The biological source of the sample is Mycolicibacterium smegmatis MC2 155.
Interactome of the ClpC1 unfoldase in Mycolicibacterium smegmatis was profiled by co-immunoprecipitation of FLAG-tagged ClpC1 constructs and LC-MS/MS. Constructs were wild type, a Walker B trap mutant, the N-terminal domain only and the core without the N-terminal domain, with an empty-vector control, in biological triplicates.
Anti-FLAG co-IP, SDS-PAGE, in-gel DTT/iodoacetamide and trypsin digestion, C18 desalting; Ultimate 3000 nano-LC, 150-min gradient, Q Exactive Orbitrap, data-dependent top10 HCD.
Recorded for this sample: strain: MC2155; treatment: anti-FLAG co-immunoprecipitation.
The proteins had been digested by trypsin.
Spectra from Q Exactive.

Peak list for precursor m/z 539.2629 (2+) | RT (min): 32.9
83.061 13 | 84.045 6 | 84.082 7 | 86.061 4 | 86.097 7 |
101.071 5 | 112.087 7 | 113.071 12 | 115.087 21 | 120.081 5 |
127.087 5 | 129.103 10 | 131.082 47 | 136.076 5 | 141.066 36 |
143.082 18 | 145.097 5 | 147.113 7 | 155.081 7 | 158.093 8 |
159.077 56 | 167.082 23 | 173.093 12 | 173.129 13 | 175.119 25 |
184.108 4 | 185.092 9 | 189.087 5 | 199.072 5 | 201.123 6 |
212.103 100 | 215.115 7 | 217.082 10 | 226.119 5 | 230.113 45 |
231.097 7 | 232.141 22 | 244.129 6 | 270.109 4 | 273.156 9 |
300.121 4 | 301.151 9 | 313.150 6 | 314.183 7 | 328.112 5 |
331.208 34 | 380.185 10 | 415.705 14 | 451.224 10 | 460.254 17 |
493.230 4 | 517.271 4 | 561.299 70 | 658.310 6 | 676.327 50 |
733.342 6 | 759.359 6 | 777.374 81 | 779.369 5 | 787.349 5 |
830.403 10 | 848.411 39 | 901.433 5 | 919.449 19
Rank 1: ASAATDTEVGR [near certain, 99%]
PTMs: none | Elemental formula: C42H72N14O19 | Calculated monoisotopic mass: 1076.5098 Da | Backbone bonds with an ion: 9 of 10 | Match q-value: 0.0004 | Protein match: Fatty acid synthase (MSMEI_4637, I7GCU8) | Position in protein: 1158-1168 | Organism: Mycolicibacterium smegmatis | Measured neutral mass: 1076.511 Da | Residues the ladder does not order: A1-S2
Labelled peaks: 175.119 y1; 232.141 y2; 331.208 y3; 460.254 y4; 561.299 y5; 676.327 y6; 777.374 y7; 848.411 y8; 919.449 y9; 159.077 b2; 230.113 b3; 301.151 b4; 158.093 y1-NH3; 215.115 y2-NH3; 314.183 y3-NH3; 658.310 y6-H2O; 759.359 y7-H2O; 380.185 y7-H2O 2+; 830.403 y8-H2O; 415.705 y8-H2O 2+; 901.433 y9-H2O; 451.224 y9-H2O 2+; 141.066 b2-H2O; 212.103 b3-H2O; 131.082 a2; 273.156 a4; 115.087 int AA-CO; 143.082 int AA; 145.097 int AT-CO; 155.081 int AT-H2O; 173.093 int AT; 189.087 int TD-CO; 199.072 int TD-H2O; 217.082 int TD; 226.119 int AAT-H2O; 231.097 int TE; 244.129 int AAT; 84.045 E-H2O immonium; 112.087 R-NH3 immonium